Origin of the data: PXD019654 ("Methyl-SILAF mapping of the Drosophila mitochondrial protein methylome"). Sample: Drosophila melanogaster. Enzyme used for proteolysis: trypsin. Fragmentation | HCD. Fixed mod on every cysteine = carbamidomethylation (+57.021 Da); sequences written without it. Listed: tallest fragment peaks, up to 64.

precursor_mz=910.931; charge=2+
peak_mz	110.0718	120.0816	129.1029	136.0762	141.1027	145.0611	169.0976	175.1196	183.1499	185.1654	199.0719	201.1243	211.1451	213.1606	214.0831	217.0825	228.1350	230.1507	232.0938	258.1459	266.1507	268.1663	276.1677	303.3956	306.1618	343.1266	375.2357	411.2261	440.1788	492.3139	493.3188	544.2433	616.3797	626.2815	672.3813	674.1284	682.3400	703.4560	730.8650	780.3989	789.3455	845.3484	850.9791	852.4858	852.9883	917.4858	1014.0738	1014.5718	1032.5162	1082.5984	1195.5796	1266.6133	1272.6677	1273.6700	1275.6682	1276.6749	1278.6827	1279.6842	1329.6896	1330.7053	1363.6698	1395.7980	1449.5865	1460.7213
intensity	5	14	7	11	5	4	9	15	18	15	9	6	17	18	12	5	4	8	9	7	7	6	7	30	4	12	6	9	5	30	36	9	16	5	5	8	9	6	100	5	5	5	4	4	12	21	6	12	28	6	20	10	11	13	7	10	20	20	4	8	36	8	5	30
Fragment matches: 175.1196 y1, 276.1677 y2, 375.2357 y3, 616.3797 y5, 917.4858 y7, 1032.5162 y8, 1195.5796 y9, 1266.6133 y10, 1363.6698 y11, 682.3400 y11++, 1460.7213 y12, 730.8650 y12++, 145.0611 b2, 232.0938 b3, 626.2815 b7, 789.3455 b8, 214.0831 b3-H2O, 343.1266 b4-H2O, 440.1788 b5-H2O, 141.1027 PA-CO internal, 169.0976 PA internal, 185.1654 LV-CO internal, 199.0719 SE-H2O internal, 201.1243 VT internal, 213.1606 LV internal, 217.0825 SE internal, 266.1507 PPA internal, 544.2433 PPAYD internal, 136.0762 imm(Y)
Leading candidate: SGSEPPAYDWDQLVTR, secure
Modified residues: none
Calculated monoisotopic mass: 1819.8377 Da
Intensity explained: 54%
Measured neutral mass: 1819.847 Da
Order taken from the database: S1-G2, W10-D11, Q12-L13